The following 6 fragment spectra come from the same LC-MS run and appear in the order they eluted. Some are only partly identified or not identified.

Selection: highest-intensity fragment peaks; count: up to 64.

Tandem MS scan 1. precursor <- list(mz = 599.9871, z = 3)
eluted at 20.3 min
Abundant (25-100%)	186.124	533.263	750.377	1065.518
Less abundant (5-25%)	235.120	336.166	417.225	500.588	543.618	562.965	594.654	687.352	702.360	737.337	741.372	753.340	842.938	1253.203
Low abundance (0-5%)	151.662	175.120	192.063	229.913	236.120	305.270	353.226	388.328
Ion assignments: no ion series assigned
Likeliest peptide: no confident match

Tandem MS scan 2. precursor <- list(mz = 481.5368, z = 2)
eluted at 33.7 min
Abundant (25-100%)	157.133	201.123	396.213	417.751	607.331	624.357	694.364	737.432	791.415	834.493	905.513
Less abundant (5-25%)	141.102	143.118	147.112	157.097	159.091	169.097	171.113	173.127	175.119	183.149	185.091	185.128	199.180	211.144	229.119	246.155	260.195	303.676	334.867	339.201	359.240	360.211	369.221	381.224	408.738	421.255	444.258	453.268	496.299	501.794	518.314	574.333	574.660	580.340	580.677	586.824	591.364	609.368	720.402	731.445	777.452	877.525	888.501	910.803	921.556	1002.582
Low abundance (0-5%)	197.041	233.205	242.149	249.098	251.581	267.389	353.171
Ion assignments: no ion series assigned
Likeliest peptide: unidentified

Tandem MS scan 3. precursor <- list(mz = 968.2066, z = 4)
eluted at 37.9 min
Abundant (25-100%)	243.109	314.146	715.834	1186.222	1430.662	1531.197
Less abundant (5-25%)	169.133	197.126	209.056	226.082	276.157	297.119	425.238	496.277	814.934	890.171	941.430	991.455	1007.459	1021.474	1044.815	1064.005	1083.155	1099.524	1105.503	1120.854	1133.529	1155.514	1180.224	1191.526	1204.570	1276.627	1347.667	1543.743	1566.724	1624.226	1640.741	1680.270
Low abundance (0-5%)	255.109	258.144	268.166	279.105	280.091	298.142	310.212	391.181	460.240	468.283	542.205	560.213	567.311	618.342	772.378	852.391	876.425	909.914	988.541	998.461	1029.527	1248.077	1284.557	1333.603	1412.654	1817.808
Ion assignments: no ion series assigned
Likeliest peptide: unidentified

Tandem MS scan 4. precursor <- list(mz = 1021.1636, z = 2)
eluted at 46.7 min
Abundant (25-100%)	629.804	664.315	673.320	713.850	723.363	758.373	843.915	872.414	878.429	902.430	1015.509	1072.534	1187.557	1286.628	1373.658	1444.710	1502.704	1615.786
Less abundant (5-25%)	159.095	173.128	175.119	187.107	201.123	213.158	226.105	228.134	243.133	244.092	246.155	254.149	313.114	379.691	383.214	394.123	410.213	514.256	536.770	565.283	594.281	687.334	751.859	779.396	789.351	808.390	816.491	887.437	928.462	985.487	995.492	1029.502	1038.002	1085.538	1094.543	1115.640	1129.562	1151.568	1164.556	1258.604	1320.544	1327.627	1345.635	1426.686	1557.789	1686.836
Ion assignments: no ion series assigned
Likeliest peptide: no confident match

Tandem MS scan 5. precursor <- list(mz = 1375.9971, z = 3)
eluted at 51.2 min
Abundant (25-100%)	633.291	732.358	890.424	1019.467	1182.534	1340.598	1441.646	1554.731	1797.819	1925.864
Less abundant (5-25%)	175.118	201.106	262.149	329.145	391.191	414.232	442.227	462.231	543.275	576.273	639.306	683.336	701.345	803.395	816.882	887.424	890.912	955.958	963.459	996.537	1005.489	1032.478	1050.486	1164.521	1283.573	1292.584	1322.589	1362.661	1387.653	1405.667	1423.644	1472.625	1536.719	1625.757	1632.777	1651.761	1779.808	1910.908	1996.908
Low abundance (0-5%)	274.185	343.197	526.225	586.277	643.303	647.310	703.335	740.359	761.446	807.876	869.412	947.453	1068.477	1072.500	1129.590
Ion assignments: no ion series assigned
Likeliest peptide: no reliable match

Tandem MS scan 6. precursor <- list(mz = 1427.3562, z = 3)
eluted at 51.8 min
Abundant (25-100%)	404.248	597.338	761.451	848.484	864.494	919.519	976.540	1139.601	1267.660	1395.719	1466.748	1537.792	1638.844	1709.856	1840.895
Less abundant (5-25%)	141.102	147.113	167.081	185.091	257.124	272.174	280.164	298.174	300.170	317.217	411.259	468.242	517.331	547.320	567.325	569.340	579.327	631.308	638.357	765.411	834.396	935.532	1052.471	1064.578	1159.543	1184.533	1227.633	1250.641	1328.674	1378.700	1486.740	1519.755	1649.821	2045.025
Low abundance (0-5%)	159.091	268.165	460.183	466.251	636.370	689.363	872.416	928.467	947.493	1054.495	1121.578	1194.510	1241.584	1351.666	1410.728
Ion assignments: no ion series assigned
Likeliest peptide: no reliable match

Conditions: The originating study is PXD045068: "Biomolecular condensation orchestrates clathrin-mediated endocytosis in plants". The sample was taken from Arabidopsis thaliana. PSB-D Arabidopsis cell suspension cultures expressing AtEH1-linker-TurboID; biotinylated proteins streptavidin-enriched and digested; LC-MS/MS on Q Exactive; Mascot search; enrichment scored against unrelated-bait TurboID datasets. Conditions of this sample: strain: PSB-D; material: cell suspension culture. Digestion: trypsin. Tandem mass spectra were obtained on Q Exactive.